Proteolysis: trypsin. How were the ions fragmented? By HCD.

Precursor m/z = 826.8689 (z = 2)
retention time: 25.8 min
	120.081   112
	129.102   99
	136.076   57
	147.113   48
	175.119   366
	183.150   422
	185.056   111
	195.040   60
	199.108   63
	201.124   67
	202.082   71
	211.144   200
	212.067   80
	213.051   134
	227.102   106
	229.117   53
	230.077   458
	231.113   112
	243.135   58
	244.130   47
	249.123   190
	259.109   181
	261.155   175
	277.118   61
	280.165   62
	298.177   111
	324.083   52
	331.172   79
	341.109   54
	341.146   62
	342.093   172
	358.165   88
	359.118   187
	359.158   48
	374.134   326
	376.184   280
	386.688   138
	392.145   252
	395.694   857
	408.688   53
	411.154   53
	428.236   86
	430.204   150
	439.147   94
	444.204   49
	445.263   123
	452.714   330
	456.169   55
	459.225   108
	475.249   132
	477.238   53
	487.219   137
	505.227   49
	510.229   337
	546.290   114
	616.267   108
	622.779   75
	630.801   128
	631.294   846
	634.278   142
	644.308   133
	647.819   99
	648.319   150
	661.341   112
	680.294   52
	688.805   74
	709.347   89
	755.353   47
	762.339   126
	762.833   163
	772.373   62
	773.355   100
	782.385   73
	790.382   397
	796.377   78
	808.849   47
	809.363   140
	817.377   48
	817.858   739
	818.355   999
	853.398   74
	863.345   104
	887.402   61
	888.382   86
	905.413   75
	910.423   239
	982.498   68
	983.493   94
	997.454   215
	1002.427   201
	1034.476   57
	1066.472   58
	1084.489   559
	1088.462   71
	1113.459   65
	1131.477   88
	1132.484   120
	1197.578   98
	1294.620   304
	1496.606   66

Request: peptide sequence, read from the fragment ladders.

With m/z 826.8689 and charge 2+, the precursor has a neutral mass of 1651.723 Da.

We read the y series from the C-terminus, starting from water plus a proton (19.018):
y1 147.113: +128.095 = K
y2 261.155: +114.042 = N
y3 376.184: +115.029 = D
y4 475.249: +99.065 = V
y5 546.290: +71.041 = A
y6 709.347: +163.057 = Y
y7 796.377: +87.030 = S
y8 853.398: +57.021 = G
y9 910.423: +57.025 = G
y10 997.454: +87.031 = S
y11 1084.489: +87.035 = S
y12 1197.578: +113.089 = L/I
y13 1294.620: +97.042 = P
Taking the last y ion from MH+ leaves 358.11 = an unassigned stretch

The b series is read from the N-terminus and starts from a proton (1.007):
b2 230.077: +229.070 = maybe D + N; order not shown
b3 359.118: +129.041 = E
b4 456.169: +97.051 = P

That gives {229.070}EPLSSGGSYAVDNK; these steps do not settle the rest. Leu and Ile weigh the same, so both are written L.

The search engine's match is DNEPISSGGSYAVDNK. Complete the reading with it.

DN weighs 229.070, for the gap of 229.070.
Calculated mass 1651.733 Da; observed 1651.723 Da.

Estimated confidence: fairly high, 90%
Marked peaks: 147.113 is y1 +K, 261.155 is y2 +N, 376.184 is y3 +D, 475.249 is y4 +V, 546.290 is y5 +A, 709.347 is y6 +Y, 796.377 is y7 +S, 853.398 is y8 +G, 910.423 is y9 +G, 997.454 is y10 +S, 1084.489 is y11 +S, 1197.578 is y12 +I, 1294.620 is y13 +P, 647.819 is y13 2+, 230.077 is b2 +DN, 359.118 is b3 +E, 456.169 is b4 +P, 129.102 is y1-H2O, 244.130 is y2-NH3, 359.158 is y3-NH3, 1066.472 is y11-H2O, 212.067 is b2-H2O, 213.051 is b2-NH3, 341.109 is b3-H2O, 342.093 is b3-NH3, 439.147 is b4-NH3, 202.082 is a2, 817.858 is p-H2O 2+, 818.355 is p-NH3 2+, 280.165 is PIS-H2O internal, 298.177 is PIS internal, 341.146 is NEP internal, 136.076 is imm Y, 648.319 is y13 2+ 13C
Looks chimeric with: EFDLENNESENRR (2+), giving 175.119 is y1, 277.118 is b2, 392.145 is b3, 445.263 is y3, 505.227 is b4, 790.382 is y6